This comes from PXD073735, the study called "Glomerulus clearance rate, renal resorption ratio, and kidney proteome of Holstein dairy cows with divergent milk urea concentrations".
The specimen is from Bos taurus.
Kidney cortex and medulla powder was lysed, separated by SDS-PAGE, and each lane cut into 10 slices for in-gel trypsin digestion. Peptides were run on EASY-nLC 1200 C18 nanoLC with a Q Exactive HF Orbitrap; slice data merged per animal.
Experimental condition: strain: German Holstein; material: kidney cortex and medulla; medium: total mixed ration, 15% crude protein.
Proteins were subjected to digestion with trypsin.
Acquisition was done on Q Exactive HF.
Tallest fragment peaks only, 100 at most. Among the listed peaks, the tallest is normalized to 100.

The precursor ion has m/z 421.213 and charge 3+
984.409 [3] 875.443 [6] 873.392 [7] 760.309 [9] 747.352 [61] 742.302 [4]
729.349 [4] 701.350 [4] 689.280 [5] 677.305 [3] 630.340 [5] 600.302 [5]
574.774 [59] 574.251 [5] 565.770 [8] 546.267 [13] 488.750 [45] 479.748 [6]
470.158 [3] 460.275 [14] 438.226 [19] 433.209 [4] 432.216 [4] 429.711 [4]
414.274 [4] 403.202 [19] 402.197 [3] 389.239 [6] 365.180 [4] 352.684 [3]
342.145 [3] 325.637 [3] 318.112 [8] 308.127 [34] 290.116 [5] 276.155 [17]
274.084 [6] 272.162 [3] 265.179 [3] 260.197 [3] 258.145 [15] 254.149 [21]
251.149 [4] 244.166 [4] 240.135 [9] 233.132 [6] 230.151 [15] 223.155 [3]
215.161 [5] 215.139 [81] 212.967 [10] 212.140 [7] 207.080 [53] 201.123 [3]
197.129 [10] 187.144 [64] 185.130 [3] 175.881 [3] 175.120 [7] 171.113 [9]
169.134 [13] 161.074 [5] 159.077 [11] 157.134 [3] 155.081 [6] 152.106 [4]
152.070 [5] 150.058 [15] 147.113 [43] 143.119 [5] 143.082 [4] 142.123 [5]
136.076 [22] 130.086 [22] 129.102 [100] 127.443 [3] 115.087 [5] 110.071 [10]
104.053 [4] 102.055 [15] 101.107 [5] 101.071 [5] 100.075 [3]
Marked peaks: {"a1": 101.11, "immonium E": 102.06, "y1-H2O": 129.10, "y1-NH3": 130.09, "y1": 147.11, "a2": 230.15, "b2-H2O": 240.14, "b2": 258.15, "y2": 260.20, "y3": 389.24, "y7-NH3++": 429.71, "y7++": 438.23, "y6-H2O": 729.35, "y6": 747.35, "b7": 873.39, "y7": 875.44}
ID: KEEKDENELK
How sure: 99%
Other contenders: none
PTMs: none | Elemental formula: C52H88N14O22 | Calculated mass: 1260.6198 Da | Matched intensity: 31% | Bonds covered: 6 of 9 | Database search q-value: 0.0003 | Source protein: Scaffold attachment factor B2 (SAFB2, A0AAA9S1Z4) | Residues: 645-654 | Order not fixed by the main ion series: K1-E2, D5-N7